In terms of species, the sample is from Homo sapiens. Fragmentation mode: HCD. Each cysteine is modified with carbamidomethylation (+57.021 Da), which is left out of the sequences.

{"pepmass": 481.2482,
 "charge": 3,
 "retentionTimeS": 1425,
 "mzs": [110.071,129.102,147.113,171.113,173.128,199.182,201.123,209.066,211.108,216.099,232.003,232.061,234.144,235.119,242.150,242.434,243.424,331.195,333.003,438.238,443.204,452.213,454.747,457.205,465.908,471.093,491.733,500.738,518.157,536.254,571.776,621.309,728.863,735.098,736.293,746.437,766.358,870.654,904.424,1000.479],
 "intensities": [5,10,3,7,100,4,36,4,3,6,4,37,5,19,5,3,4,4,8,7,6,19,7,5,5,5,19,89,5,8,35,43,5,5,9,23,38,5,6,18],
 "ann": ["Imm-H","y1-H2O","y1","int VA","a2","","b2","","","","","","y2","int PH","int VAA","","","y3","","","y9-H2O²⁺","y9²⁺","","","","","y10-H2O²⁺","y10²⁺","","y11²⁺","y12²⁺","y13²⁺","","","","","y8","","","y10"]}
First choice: SLVAAPHSSSSSPSK
Certainty: 0.99
Error: +1.3 ppm | Matched intensity: 74% | Source protein: GTPase-activating protein and VPS9 domain-containing protein 1 (GAPVD1, Q14C86) | Protein positions: 939-953 | Measured neutral mass: 1440.723 Da | Order taken from the database: S1-L2